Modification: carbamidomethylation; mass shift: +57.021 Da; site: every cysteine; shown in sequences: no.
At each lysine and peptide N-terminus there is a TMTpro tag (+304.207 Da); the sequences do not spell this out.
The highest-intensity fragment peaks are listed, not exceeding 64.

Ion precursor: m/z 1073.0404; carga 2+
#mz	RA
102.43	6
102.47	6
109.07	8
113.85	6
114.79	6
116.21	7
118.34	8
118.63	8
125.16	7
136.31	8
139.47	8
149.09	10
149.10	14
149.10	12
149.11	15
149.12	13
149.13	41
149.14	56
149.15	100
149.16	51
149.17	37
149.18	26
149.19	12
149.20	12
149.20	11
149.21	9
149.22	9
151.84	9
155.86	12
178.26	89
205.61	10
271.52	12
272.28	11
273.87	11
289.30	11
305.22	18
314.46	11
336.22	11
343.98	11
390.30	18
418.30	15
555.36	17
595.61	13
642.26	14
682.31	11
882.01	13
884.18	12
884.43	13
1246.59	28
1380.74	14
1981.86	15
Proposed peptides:
1. LHTQDQFSPFSFSSGR [0.90]
Intensity explained: 12%
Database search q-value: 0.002
Protein match: Methylcrotonoyl-CoA carboxylase subunit alpha, mitochondrial (Mccc1, Q99MR8)
Position in protein: 524-539
Neutral mass: 2144.066 Da
Explained peaks: whole tag 305.22, a1 390.30, b1 418.30, b2 555.36, y8 884.43, y11 1246.59

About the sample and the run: The origin of the sample is Mus musculus. Proteolysis was carried out with trypsin. Which instrument and fragmentation? Orbitrap Fusion Lumos and HCD.